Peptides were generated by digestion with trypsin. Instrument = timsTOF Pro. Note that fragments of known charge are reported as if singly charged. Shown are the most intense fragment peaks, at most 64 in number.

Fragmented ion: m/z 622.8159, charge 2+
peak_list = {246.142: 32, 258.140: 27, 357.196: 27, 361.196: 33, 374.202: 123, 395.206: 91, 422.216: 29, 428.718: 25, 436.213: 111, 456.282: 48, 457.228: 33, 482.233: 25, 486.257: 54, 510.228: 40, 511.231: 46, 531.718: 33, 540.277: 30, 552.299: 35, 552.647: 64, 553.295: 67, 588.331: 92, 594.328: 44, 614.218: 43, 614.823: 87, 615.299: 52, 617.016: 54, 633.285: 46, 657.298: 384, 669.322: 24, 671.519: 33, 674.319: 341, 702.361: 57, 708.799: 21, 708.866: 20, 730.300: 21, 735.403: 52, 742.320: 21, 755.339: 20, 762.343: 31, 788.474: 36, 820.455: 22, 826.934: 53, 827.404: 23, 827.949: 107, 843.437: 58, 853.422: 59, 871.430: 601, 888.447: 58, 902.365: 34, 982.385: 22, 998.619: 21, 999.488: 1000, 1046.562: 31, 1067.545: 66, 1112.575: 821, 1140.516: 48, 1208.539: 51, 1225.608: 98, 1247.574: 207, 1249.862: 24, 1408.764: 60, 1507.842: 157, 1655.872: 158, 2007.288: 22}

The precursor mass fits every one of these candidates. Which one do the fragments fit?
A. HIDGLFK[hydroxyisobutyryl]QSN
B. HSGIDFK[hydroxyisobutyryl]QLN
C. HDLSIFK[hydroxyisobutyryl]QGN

Candidate B. The counts of b and y ions that match are 1 for A, 11 for B and 1 for C.

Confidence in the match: fairly high, 90%
Fragment assignments:
246.142,y2
374.202,y3
588.331,y4
735.403,y5
395.206,b4
510.228,b5
657.298,b6
871.430,b7
436.213,b7++
999.488,b8
1112.575,b9
853.422,b7-H2O
482.233,a5
843.437,a7
456.282,int(K[hydroxyisobutyryl]QL)